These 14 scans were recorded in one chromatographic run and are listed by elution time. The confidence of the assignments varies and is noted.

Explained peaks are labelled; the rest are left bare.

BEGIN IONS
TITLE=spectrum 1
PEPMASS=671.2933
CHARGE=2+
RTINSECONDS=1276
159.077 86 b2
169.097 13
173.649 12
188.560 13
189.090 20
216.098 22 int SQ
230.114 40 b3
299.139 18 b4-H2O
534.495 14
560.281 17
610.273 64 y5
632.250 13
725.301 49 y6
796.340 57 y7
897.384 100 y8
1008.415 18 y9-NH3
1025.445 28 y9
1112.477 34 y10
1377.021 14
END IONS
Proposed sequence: SAASQTADGSGC[+125.0477]R[+6.0201]
Chance of being right: 90%
Precursor neutral mass: 1340.572 Da

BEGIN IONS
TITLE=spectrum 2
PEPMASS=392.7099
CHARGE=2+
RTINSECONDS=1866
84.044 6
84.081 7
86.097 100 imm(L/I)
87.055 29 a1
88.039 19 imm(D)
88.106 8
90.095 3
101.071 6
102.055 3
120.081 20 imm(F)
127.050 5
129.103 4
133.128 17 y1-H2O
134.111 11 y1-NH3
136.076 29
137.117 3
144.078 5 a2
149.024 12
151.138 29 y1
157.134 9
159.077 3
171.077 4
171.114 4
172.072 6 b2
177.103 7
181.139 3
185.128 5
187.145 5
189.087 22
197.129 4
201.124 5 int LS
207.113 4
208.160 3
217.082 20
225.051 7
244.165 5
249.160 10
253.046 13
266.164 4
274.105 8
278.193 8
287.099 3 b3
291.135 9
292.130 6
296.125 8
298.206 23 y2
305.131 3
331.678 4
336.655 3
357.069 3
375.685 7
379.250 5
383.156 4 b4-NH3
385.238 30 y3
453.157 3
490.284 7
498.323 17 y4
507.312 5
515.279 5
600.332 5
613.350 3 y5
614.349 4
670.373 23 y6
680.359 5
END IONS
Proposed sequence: NGDLSFK[Label:2H(4)]
Chance of being right: 99%
Mods: a SILAC label on K7
Precursor mass error: -1.6 ppm
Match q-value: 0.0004
Precursor neutral mass: 783.405 Da

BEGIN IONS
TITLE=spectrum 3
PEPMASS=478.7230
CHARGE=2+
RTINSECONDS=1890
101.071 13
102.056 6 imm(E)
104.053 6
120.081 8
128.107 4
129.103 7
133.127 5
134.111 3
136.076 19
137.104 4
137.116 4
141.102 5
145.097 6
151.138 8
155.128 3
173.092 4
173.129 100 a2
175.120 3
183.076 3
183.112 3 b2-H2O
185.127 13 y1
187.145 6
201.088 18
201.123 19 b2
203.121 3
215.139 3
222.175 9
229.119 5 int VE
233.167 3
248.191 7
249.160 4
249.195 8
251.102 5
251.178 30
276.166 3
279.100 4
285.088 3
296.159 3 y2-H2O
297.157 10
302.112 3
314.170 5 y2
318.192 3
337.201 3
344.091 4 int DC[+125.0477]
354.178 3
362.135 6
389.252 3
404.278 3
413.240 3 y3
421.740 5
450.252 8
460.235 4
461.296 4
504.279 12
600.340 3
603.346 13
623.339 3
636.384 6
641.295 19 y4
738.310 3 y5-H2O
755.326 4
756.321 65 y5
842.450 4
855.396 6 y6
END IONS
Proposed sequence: TVDC[+125.0477]VER[+10.0083]
Chance of being right: 90%
Precursor neutral mass: 955.431 Da

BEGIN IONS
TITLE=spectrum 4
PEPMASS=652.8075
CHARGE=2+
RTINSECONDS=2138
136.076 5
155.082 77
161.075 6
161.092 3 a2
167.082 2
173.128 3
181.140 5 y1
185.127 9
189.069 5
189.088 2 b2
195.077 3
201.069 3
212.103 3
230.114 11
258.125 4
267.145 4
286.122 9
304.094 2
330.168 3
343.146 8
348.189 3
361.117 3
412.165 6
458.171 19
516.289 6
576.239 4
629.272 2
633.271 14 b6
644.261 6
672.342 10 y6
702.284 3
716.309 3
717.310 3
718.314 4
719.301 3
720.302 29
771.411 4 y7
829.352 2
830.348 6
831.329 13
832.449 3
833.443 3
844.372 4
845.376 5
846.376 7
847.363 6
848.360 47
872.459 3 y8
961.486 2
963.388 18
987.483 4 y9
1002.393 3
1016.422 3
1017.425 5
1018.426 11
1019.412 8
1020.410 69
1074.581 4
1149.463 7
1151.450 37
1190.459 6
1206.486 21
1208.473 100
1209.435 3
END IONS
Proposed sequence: TSEDTVGTFADR[Label:13C(6)]
Chance of being right: 60%
Precursor neutral mass: 1303.600 Da

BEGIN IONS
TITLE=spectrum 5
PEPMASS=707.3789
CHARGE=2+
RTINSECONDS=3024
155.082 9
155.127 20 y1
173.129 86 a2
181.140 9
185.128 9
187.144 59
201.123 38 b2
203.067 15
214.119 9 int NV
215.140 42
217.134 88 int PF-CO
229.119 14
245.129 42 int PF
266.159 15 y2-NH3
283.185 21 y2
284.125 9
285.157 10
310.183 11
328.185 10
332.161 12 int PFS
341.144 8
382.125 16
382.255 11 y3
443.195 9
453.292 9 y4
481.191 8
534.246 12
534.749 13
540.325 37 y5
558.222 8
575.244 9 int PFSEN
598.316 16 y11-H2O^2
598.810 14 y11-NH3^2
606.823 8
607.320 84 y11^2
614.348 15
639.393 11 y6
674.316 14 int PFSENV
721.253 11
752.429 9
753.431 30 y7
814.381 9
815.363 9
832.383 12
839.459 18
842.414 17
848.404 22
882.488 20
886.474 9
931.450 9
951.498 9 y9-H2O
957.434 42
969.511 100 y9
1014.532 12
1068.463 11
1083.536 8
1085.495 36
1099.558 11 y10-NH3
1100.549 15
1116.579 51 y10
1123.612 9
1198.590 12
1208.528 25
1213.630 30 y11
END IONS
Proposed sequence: SLPFSENVSAVQK[Label:13C(6)15N(2)]
Chance of being right: 99%
Mods: a heavy SILAC label on K13
Precursor mass error: +2.9 ppm
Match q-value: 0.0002
Precursor neutral mass: 1412.743 Da

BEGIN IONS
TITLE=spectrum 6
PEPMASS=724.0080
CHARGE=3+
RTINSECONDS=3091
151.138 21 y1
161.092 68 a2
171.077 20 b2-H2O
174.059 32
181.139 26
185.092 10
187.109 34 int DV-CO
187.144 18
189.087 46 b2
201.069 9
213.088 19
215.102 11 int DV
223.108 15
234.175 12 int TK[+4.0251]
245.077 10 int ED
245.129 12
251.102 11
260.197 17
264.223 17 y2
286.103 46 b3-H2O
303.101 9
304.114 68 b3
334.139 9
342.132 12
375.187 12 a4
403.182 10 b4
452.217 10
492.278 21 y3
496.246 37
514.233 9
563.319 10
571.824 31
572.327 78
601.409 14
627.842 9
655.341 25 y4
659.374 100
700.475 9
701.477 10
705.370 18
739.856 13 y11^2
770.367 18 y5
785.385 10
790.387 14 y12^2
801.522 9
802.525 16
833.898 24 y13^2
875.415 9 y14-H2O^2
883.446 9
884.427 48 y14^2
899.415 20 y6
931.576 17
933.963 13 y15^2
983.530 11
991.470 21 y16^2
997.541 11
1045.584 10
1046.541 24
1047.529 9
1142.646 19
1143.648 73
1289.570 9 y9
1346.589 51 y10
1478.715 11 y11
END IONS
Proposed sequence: TSDVTSTK[+4.0251]GNEFEDYC[+125.0477]LK[+4.0251]
Chance of being right: 90%
Precursor neutral mass: 2169.002 Da

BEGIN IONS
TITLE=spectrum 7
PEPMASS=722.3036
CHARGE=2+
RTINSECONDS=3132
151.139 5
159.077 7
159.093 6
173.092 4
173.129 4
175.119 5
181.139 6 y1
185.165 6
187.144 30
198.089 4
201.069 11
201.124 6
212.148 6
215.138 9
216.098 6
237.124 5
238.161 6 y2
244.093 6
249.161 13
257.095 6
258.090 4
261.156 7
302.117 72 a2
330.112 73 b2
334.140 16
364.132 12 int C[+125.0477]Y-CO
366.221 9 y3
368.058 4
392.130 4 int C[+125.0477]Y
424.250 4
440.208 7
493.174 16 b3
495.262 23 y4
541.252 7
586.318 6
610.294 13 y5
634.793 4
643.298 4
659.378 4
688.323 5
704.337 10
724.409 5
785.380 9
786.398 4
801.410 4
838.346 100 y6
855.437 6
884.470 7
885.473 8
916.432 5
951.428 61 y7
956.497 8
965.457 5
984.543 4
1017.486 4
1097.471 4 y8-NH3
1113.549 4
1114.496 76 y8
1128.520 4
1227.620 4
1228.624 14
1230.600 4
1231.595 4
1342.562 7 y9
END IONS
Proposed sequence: TC[+125.0477]YIC[+125.0477]DEQGR[+6.0201]
Chance of being right: 90%
Precursor neutral mass: 1442.593 Da

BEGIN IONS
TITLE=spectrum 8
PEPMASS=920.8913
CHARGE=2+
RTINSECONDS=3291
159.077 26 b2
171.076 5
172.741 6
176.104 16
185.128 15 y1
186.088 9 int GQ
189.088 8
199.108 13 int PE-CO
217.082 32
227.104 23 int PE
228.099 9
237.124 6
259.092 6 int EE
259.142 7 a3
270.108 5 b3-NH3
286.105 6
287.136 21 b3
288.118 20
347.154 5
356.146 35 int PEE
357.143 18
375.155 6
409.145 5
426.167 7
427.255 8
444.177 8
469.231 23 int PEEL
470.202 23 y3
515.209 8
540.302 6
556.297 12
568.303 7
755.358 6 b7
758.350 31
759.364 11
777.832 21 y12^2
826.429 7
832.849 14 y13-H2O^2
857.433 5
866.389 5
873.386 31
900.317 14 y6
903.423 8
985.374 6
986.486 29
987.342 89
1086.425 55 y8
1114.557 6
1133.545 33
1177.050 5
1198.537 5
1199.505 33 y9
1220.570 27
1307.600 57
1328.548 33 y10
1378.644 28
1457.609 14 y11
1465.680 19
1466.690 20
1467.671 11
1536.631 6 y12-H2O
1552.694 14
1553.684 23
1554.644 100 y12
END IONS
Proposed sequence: TGQPEELVSC[+125.0477]SDC[+125.0477]GR[+10.0083]
Chance of being right: 90%
Precursor neutral mass: 1839.768 Da

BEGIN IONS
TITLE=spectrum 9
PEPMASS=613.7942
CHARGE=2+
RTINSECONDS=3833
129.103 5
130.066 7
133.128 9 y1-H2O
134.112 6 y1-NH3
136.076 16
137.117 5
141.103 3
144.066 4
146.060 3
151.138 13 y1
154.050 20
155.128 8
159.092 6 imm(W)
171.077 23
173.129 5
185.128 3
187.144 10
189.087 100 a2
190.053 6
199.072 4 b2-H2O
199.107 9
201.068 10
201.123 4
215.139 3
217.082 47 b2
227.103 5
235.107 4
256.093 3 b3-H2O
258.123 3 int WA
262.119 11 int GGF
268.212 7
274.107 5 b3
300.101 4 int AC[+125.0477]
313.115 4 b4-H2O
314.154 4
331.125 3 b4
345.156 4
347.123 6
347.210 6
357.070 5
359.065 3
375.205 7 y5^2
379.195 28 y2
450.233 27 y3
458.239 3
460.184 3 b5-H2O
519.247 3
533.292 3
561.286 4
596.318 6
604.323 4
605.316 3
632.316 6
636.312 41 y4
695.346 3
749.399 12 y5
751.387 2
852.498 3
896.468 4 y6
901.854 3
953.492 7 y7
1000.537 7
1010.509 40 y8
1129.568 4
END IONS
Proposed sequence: SEGGFIWAC[+125.0477]K[+4.0251]
Chance of being right: 90%
Precursor neutral mass: 1225.574 Da

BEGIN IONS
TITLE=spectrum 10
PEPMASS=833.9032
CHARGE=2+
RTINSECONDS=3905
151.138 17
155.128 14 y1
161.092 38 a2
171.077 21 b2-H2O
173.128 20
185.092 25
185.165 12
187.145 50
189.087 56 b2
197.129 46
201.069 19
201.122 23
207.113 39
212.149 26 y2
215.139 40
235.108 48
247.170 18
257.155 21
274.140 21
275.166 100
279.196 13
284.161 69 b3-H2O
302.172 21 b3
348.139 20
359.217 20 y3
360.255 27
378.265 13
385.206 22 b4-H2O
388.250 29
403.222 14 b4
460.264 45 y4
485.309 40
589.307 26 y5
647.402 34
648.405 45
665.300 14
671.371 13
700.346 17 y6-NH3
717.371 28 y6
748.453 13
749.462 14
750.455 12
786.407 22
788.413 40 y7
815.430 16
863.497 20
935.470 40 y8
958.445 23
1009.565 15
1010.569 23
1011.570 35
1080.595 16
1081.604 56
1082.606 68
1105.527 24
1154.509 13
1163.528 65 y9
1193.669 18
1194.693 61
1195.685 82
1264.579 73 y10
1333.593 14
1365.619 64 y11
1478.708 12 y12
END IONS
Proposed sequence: TSLTTC[+125.0477]FAQETFGK[+8.0142]
Chance of being right: 90%
Precursor neutral mass: 1665.792 Da

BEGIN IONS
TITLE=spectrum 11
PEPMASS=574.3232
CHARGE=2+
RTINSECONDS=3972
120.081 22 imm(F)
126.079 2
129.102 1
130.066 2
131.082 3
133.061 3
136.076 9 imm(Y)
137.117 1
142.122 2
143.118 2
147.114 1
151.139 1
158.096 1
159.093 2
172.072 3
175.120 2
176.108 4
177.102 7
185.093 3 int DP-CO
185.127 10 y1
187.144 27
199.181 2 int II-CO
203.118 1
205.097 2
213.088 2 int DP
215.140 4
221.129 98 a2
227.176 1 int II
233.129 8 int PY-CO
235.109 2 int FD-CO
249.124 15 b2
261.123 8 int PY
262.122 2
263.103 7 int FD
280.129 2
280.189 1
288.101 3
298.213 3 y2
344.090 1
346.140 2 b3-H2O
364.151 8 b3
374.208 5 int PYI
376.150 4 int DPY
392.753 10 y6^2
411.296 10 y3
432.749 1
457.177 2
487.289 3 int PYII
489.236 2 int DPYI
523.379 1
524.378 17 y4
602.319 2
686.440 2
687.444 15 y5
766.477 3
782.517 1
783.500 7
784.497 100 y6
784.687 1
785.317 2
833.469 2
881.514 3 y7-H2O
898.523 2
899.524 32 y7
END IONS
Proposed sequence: TFDPYIIIR[Label:13C(6)15N(4)]
Chance of being right: 99%
Mods: a heavy SILAC label on R9
Precursor mass error: +0.5 ppm
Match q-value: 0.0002
Precursor neutral mass: 1146.632 Da

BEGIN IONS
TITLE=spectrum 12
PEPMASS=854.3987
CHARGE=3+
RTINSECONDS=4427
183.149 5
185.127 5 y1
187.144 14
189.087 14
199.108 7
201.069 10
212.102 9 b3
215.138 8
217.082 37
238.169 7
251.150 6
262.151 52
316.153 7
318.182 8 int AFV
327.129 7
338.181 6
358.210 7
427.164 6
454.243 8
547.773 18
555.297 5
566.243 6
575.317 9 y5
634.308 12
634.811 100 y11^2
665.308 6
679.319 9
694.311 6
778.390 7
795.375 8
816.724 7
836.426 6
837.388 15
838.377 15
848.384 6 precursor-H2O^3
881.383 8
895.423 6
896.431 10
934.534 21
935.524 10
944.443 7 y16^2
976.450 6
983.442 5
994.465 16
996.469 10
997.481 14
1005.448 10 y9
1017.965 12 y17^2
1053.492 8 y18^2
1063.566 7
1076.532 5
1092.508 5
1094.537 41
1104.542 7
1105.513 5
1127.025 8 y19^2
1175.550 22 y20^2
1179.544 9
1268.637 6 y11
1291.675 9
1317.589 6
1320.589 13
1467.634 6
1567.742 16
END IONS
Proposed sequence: GGPPFAFVEFEDPR[Label:13C(6)15N(4)]DAEDAVYGR[Label:13C(6)15N(4)]
Chance of being right: 90%
Mods: a heavy SILAC label on R14 and a heavy SILAC label on R23
Precursor mass error: -1.2 ppm
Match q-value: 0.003
Precursor neutral mass: 2560.174 Da

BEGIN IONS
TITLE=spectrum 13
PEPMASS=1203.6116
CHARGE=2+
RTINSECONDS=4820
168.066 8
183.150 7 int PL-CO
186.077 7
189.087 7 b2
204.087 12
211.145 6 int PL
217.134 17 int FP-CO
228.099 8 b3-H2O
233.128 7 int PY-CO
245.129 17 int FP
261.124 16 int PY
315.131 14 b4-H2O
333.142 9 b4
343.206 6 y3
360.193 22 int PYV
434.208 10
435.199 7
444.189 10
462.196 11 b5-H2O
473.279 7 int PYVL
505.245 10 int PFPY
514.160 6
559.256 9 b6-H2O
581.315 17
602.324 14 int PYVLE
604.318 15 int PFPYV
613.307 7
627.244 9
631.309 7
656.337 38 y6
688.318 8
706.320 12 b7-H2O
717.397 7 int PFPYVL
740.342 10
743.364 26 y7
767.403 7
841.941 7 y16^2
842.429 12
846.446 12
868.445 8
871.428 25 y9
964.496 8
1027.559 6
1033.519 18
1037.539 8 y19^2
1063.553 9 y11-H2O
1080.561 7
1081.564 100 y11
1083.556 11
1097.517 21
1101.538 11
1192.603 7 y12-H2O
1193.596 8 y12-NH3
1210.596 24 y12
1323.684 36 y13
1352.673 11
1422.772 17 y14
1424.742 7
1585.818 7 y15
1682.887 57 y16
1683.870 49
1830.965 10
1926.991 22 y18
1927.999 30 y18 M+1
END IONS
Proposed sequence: STGSFPFPYVLEPLGASPSETSK[Label:13C(6)15N(2)]
Chance of being right: 90%
Mods: a heavy SILAC label on K23
Precursor mass error: +8.5 ppm
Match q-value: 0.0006
Precursor neutral mass: 2405.209 Da

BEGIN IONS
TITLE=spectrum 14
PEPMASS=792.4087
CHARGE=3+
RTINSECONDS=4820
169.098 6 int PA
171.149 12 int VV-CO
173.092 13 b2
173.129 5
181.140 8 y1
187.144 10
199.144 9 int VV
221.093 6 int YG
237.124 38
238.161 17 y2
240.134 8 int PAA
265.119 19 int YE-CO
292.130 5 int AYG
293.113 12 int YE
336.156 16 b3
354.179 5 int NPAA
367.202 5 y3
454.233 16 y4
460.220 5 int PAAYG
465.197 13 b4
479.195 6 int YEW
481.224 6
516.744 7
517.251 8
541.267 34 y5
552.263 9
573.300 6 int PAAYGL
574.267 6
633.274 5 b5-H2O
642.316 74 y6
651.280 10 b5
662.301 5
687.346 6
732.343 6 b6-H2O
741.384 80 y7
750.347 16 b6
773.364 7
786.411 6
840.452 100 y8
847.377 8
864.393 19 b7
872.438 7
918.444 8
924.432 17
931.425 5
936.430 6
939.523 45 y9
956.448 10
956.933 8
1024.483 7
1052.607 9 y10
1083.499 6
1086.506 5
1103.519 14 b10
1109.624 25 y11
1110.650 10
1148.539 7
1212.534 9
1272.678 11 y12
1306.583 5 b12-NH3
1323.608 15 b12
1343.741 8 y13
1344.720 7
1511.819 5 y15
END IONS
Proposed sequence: TAYEWVNPAAYGLVVVTSSEGR[Label:13C(6)]
Chance of being right: 99%
Mods: a heavy SILAC label on R22
Precursor mass error: +6.0 ppm
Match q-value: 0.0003
Precursor neutral mass: 2374.204 Da

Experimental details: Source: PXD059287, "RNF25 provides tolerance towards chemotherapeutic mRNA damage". Sample organism: Homo sapiens. Recorded for this sample: strain: HAP1; material: cells; dose: 5 µM; time: 4 hours; extract: diGly (ubiquitin remnant) peptide enrichment. Proteins were subjected to digestion with trypsin. Recorded with HCD fragmentation (instrument: Q Exactive Plus).